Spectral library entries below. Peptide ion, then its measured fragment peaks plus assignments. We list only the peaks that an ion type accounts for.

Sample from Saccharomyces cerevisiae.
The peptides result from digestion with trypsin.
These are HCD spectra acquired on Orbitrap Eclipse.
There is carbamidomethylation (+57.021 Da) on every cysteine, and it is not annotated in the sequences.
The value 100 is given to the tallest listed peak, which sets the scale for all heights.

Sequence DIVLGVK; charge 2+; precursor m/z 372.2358
201.123 100 a2
303.199 24 y3
416.287 31 y4
515.354 46 y5
Estimated confidence: probable, 95%

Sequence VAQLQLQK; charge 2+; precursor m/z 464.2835
171.112 38 b2
200.102 18 AQ internal
242.149 31 QL internal
257.160 11 y2-H2O
258.144 24 y2-NH3
275.171 20 y2
299.170 26 b3
388.254 44 y3
499.287 20 y4-NH3
516.313 33 y4
629.396 91 y5
740.430 57 y6-NH3
757.454 84 y6
811.466 13 y7-NH3
828.492 100 y7
Estimated confidence: confident, 99%

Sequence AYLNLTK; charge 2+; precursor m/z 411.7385
200.140 4 LN-CO internal
207.112 97 a2
228.133 33 LN internal
230.150 6 y2-H2O
235.107 15 b2
248.159 41 y2
277.153 5 YL internal
329.182 4 NLT internal
341.217 15 LNL internal
361.243 19 y3
391.196 10 YLN internal
442.263 3 LNLT internal
458.258 5 y4-NH3
475.286 31 y4
570.356 5 y5-H2O
588.369 100 y5
751.432 19 y6
Estimated confidence: confident, 99%